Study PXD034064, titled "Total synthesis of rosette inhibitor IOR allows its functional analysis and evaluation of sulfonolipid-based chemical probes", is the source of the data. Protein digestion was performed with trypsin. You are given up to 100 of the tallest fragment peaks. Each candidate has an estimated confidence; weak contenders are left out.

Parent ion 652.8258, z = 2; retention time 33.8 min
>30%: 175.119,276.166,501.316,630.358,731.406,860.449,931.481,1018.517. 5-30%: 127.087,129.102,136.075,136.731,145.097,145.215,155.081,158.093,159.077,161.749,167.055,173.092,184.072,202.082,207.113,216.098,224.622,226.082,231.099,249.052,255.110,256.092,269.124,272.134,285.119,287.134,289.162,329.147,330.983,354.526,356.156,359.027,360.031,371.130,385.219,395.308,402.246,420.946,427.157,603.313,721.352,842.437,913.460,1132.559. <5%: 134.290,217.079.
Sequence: ATNSAETEVLNR
Confidence: high, 99%
Modified residues: none
Molecular formula: C52H89N17O22
Theoretical neutral mass: 1303.6368 Da
Precursor mass error: +0.2 ppm
Taxon: Salpingoeca rosetta
Order taken from the database: A1-T2
Fragment ions: 145.10 -> a_2, 155.08 -> b_2-H2O, 158.09 -> y_1-NH3, 159.08 -> SA internal, 173.09 -> b_2, 175.12 -> y_1, 184.07 -> NS-H2O internal, 202.08 -> NS internal, 216.10 -> TN internal, 231.10 -> ET internal, 269.12 -> b_3-H2O, 272.13 -> y_2-NH3, 287.13 -> b_3, 289.16 -> y_2, 356.16 -> b_4-H2O, 385.22 -> y_3-NH3, 402.25 -> y_3, 501.32 -> y_4, 630.36 -> y_5, 731.41 -> y_6, 842.44 -> y_7-H2O, 860.45 -> y_7, 931.48 -> y_8, 1018.52 -> y_9, 1132.56 -> y_10